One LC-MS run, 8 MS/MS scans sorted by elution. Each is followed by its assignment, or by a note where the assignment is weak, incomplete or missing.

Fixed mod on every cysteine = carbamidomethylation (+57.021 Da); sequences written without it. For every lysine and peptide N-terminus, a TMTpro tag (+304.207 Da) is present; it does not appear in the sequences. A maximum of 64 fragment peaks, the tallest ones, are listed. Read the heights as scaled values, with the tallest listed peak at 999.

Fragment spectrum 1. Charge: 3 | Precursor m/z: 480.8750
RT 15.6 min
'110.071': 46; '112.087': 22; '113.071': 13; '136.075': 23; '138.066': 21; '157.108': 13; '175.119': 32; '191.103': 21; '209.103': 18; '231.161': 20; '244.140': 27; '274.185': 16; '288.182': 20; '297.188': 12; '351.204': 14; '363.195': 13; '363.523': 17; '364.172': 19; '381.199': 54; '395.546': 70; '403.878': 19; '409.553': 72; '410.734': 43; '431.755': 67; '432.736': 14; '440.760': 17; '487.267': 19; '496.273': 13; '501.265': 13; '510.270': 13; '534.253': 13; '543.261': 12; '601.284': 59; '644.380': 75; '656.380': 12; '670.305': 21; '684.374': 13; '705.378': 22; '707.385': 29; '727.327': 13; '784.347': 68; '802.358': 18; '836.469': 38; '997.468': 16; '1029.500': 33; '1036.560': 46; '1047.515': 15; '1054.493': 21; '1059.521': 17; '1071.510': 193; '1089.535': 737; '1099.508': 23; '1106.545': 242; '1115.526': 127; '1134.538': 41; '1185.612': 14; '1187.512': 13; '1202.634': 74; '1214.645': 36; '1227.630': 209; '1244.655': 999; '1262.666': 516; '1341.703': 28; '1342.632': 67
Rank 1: RGGS[+79.9663]GYHS[+79.9663]R
Confidence in the match: probable
Mods: phosphorylation on S4 and phosphorylation on S8
Monoisotopic mass: 1439.6033 Da
Source protein: Serine/arginine repetitive matrix protein 2 (Srrm2, Q8BTI8)
Organism: Mus musculus
Peak annotations: 175.119: y1 | 231.161: b1(2+) | 288.182: b3(2+) | 1099.508: b7 | 157.108: y1-H2O | 244.140: y2-H3PO4 | 381.199: y3-H3PO4 | 191.103: y3-H3PO4(2+) | 601.284: y5-H3PO4 | 644.380: b4-H3PO4 | 351.204: b5-H3PO4(2+) | 432.736: b6-H3PO4(2+) | 501.265: b7-H3PO4(2+) | 1071.510: a7 | 110.071: H immonium | 112.087: R-NH3 immonium | 136.075: Y immonium

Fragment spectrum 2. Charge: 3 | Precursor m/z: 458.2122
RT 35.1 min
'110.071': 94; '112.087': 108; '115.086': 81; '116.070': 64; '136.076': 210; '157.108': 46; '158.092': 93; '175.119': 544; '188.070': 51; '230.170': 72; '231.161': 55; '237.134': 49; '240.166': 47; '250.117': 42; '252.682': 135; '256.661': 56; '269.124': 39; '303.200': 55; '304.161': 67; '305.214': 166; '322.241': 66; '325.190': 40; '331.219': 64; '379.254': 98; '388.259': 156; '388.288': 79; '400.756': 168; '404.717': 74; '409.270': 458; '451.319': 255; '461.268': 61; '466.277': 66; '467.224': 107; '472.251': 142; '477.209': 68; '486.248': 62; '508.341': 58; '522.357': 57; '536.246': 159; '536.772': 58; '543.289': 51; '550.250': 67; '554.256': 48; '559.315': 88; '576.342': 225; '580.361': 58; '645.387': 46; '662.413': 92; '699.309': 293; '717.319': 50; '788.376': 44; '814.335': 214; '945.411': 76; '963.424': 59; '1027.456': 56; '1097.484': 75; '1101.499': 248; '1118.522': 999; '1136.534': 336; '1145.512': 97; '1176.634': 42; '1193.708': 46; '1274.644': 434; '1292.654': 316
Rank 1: RDYS[+79.9663]YER
Confidence in the match: confident
Mods: phosphorylation on S4
Monoisotopic mass: 1371.6145 Da
Source protein: Protein PRRC2A (Prrc2a, Q7TSC1)
Organism: Mus musculus
Peak annotations: 175.119: y1 | 304.161: y2 | 467.224: y3 | 231.161: b1(2+) | 576.342: b2 | 157.108: y1-H2O | 158.092: y1-NH3 | 536.246: y4-H3PO4 | 699.309: y5-H3PO4 | 814.335: y6-H3PO4 | 559.315: b2-NH3 | 404.717: b4-H3PO4(2+) | 486.248: b5-H3PO4(2+) | 112.087: R-NH3 immonium | 136.076: Y immonium | 305.214: intact tag

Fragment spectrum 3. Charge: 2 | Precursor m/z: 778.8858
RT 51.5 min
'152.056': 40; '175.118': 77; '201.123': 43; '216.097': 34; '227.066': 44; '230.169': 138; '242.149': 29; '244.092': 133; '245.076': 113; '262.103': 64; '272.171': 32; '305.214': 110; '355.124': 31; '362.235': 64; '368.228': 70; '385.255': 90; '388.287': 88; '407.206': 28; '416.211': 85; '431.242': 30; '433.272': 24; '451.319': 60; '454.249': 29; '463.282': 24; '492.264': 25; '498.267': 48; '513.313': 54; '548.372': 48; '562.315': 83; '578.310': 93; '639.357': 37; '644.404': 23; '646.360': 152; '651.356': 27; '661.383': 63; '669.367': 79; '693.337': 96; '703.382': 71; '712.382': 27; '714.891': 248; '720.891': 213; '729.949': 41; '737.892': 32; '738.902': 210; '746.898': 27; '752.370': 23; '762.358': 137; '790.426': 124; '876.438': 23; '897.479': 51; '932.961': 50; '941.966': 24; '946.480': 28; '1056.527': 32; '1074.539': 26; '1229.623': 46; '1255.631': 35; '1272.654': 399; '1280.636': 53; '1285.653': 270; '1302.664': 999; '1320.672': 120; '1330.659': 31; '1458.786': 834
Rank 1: GAEVESS[+79.9663]QPLR
Confidence in the match: possible
Could also be: GAEVES[+79.9663]SQPLR [unlikely]
Same sequence; the site is what is uncertain.
Source protein: Cation-independent mannose-6-phosphate receptor (Igf2r, Q07113)
Organism: Mus musculus
Peak annotations for the leading candidate: 175.118: y1 | 385.255: y3 | 513.313: y4 | 362.235: b1 | 433.272: b2 | 562.315: b3 | 661.383: b4 | 790.426: b5 | 368.228: y3-NH3 | 669.367: y6-H3PO4 | 897.479: y8-H3PO4 | 946.480: b7-H3PO4 | 1074.539: b8-H3PO4 | 305.214: intact tag

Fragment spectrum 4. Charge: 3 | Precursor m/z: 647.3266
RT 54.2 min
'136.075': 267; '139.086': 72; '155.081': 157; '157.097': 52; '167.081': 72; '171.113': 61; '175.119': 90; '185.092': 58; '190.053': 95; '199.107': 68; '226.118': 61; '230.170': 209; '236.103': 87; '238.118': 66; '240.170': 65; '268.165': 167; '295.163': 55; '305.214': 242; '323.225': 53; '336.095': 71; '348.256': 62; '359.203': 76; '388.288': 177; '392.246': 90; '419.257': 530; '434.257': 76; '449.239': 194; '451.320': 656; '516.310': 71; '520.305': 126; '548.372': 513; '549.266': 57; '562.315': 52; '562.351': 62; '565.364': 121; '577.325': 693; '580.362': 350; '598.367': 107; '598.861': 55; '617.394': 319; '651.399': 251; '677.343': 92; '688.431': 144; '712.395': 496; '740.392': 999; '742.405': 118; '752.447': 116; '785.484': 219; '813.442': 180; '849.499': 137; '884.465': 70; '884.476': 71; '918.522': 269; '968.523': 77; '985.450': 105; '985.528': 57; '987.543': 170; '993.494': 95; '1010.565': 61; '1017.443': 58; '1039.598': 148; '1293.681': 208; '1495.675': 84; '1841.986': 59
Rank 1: SQGYPSS[+79.9663]PTAEK
Confidence in the match: probable
Could also be: SQGYPS[+79.9663]SPTAEK [unlikely]
Same sequence; the site is what is uncertain.
Mods: phosphorylation on S7
Monoisotopic mass: 1938.9585 Da
Source protein: Methylcytosine dioxygenase TET1 (Tet1, Q3URK3)
Organism: Mus musculus
Peak annotations for the leading candidate: 451.320: y1 | 580.362: y2 | 651.399: y3 | 752.447: y4 | 849.499: y5 | 392.246: b1 | 520.305: b2 | 577.325: b3 | 740.392: b4 | 562.351: y2-H2O | 918.522: y6-H3PO4 | 993.494: b7-H3PO4 | 712.395: a4 | 136.075: Y immonium | 305.214: intact tag

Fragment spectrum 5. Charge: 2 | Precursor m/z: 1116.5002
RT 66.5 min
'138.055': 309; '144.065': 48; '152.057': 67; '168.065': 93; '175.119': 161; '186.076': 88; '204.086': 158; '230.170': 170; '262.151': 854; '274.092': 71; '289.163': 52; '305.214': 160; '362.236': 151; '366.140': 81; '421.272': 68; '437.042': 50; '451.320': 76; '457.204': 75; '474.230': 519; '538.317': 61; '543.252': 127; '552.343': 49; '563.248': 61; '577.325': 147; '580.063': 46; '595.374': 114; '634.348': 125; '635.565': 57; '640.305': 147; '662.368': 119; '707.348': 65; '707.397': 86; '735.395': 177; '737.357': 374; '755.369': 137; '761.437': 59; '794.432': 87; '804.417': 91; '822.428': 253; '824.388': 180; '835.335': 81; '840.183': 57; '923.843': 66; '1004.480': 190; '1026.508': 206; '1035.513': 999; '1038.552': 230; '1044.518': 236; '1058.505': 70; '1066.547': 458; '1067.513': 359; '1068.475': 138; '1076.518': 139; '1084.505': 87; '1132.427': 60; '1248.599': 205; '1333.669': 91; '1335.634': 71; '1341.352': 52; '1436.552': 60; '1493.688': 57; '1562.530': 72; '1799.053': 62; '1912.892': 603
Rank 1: GSQGTSPFPM[+15.9949]SPPS[+79.9663]PDSR
Confidence in the match: confident
Mods: oxidation on M10 and phosphorylation on S14
Monoisotopic mass: 2230.9891 Da
Source protein: Liprin-beta-1 (Ppfibp1, Q8C8U0)
Organism: Mus musculus
Peak annotations: 175.119: y1 | 262.151: y2 | 474.230: y4 | 835.335: y7 | 362.236: b1 | 577.325: b3 | 634.348: b4 | 735.395: b5 | 822.428: b6 | 1066.547: b8 | 457.204: y4-NH3 | 543.252: y5-H3PO4 | 640.305: y6-H3PO4 | 737.357: y7-H3PO4 | 824.388: y8-H3PO4 | 1068.475: y10-H3PO4 | 804.417: b6-H2O | 1333.669: b11-CH4SO | 421.272: a2 | 707.397: a5 | 794.432: a6 | 1038.552: a8 | 1067.513: parent-H3PO4(2+) | 1084.505: parent-CH4SO(2+) | 305.214: intact tag

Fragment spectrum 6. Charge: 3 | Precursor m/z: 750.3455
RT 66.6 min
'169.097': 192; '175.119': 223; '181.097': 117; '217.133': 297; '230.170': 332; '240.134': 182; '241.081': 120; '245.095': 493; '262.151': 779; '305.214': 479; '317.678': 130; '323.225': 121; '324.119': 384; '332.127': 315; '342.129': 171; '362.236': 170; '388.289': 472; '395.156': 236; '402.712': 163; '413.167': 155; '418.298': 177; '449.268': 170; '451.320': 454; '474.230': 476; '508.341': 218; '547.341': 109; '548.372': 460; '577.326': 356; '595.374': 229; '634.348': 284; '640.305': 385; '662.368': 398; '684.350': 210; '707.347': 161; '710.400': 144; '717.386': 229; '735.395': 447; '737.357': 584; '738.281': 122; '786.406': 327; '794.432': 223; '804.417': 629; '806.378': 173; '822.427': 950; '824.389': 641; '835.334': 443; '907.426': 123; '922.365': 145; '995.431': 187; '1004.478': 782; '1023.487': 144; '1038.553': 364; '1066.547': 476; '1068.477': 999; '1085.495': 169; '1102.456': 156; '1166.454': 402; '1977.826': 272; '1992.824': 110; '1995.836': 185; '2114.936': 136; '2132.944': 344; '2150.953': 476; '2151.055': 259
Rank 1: MTPGMVS[+79.9663]ENNSS[+79.9663]VK
Confidence in the match: possible
Could also be: MTPGMVSENNS[+79.9663]S[+79.9663]VK [unlikely]; MTPGMVS[+79.9663]ENNS[+79.9663]SVK [unlikely]
Same sequence; the site is what is uncertain.
Source protein: Olfactory receptor MOR162-1 (Or8b57, Q8VG90)
Organism: Mus musculus
Peak annotations for the leading candidate: 451.320: y1 | 717.386: y3 | 804.417: y4 | 402.712: y4(2+) | 634.348: b3 | 786.406: y4-H2O | 305.214: intact tag

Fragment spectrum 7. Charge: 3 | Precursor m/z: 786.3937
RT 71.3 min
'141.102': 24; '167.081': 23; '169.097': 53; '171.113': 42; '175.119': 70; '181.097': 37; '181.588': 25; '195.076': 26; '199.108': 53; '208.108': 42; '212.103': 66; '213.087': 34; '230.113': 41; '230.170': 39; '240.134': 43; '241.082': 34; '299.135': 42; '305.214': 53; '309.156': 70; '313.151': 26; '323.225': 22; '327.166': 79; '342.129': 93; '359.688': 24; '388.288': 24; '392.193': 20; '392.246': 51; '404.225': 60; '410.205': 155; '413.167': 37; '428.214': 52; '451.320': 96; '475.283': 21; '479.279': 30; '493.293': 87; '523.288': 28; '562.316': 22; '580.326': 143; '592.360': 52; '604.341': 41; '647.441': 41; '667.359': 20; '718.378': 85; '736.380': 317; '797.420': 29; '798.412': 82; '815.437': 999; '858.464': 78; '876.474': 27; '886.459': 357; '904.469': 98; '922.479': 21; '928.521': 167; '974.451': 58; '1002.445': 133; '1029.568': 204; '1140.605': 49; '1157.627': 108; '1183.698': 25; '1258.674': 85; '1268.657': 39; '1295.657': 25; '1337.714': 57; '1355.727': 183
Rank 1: STSSS[+79.9663]PAPTQTLPNSITQR
Confidence in the match: probable
Mods: phosphorylation on S5
Monoisotopic mass: 2356.1596 Da
Source protein: Treacle protein (Tcof1, O08784)
Organism: Mus musculus
Peak annotations: 175.119: y1 | 404.225: y3 | 604.341: y5 | 718.378: y6 | 815.437: y7 | 928.521: y8 | 1029.568: y9 | 1157.627: y10 | 1258.674: y11 | 1355.727: y12 | 392.246: b1 | 493.293: b2 | 580.326: b3 | 667.359: b4 | 1002.445: b7 | 797.420: y7-H2O | 798.412: y7-NH3 | 1140.605: y10-NH3 | 1337.714: y12-H2O | 475.283: b2-H2O | 562.316: b3-H2O | 736.380: b5-H3PO4 | 904.469: b7-H3PO4 | 974.451: a7 | 141.102: internal-PA-CO | 169.097: internal-PA | 171.113: internal-PT-CO | 181.097: internal-PT-H2O | 199.108: internal-PT | 212.103: internal-PN | 230.113: internal-TQ | 299.135: internal-PNS | 309.156: internal-PTQ-H2O | 327.166: internal-PTQ | 428.214: internal-PTQT | 305.214: intact tag

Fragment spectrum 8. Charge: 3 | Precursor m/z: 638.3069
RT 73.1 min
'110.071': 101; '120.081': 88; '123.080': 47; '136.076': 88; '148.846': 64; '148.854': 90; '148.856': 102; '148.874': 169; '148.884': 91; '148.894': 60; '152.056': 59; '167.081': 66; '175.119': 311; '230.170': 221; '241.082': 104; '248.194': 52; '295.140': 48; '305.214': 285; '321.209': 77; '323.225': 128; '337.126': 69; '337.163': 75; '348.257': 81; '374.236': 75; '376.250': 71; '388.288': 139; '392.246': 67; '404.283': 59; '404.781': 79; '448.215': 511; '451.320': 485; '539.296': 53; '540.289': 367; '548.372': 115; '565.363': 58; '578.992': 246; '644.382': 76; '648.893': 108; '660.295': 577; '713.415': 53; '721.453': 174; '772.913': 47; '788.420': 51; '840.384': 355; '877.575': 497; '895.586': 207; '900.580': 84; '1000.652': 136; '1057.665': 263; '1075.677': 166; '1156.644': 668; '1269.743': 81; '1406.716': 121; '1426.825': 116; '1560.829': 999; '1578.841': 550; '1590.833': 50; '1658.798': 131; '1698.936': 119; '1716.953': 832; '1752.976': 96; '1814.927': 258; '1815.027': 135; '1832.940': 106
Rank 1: AKS[+79.9663]PT[+79.9663]PDGSER
Confidence in the match: confident
Mods: phosphorylation on S3 and phosphorylation on T5
Monoisotopic mass: 1911.8990 Da
Source protein: YTH domain-containing protein 1 (Ythdc1, E9Q5K9)
Organism: Mus musculus
Peak annotations: 175.119: y1 | 448.215: y4 | 660.295: y6 | 376.250: b1 | 404.781: b2(2+) | 840.384: y8-H3PO4 | 877.575: b3-H3PO4 | 348.257: a1 | 305.214: intact tag

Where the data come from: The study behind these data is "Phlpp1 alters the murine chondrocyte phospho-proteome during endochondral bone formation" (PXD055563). The sample derives from Mus musculus. Peptides were produced with trypsin as the protease. The instrument used was Orbitrap Fusion Lumos.